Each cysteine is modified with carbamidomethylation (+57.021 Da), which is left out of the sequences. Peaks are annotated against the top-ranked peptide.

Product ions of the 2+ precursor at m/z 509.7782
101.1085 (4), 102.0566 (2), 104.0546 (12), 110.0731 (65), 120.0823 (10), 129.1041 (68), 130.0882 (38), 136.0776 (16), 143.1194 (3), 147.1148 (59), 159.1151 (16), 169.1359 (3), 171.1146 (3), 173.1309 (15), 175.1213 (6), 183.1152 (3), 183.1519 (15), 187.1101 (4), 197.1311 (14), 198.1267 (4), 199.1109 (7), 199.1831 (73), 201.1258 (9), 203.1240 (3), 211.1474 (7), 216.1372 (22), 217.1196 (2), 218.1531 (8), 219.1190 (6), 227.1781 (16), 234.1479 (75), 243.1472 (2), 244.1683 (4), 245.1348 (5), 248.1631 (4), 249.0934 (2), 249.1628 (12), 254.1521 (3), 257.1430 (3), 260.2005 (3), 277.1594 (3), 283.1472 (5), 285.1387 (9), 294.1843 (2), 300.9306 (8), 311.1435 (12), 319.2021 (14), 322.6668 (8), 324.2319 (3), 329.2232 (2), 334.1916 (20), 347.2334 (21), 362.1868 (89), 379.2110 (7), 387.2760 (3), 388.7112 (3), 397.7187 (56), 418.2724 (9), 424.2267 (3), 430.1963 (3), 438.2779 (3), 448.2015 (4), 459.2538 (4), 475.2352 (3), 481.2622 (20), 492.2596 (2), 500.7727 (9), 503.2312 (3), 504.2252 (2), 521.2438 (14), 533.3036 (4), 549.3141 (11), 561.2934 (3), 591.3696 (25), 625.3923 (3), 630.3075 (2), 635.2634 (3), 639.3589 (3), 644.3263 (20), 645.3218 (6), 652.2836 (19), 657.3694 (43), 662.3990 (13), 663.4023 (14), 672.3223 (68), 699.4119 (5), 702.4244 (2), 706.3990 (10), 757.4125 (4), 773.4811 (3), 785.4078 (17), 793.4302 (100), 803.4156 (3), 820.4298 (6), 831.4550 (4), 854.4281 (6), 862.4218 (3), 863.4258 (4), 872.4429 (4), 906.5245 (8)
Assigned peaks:
147.1148 y1
234.1479 y2
347.2334 y3
657.3694 y5
397.7187 y6++
362.1868 b3
672.3223 b5
785.4078 b6
872.4429 b7
129.1041 y1-H2O
130.0882 y1-NH3
216.1372 y2-H2O
217.1196 y2-NH3
329.2232 y3-H2O
639.3589 y5-H2O
388.7112 y6-H2O++
854.4281 b7-H2O
197.1311 a2
334.1916 a3
644.3263 a5
757.4125 a6
500.7727 prec-H2O++
173.1309 internal IS-CO
183.1152 internal IS-H2O
201.1258 internal IS
249.1628 internal YI-CO
257.1430 internal HF-CO
277.1594 internal YI
283.1472 internal FY-CO
285.1387 internal HF
311.1435 internal FY
424.2267 internal FYI
448.2015 internal HFY
561.2934 internal IHFY
101.1085 K immonium
110.0731 H immonium
120.0823 F immonium
136.0776 Y immonium
Candidate sequences:
- [Gln->pyro-Glu]-QIHFYISK | 85%
- [Gln->pyro-Glu]-QIHFYLSK | 10%
Elemental formula: C50H71N11O12
Theoretical neutral mass: 1017.5284 Da
Bonds covered: 5 of 7
Further peaks fit a co-eluting peptide: KNYDMPIIMVTAK, 3+, precursor 508.61. Ions: y2 218.1531, b2 243.1472, y3 319.2021, y4 418.2724, b4 521.2438, y5 549.3141, b5 652.2836, y6 662.3990, b7 862.4218

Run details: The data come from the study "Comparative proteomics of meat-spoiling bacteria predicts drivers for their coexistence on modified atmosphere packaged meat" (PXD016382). Recorded for this sample: material: bacterial cells; medium: meat simulation medium; time: exponential growth phase. The digest was prepared with trypsin. The spectra come from Q Exactive HF-X, and fragmentation was by HCD.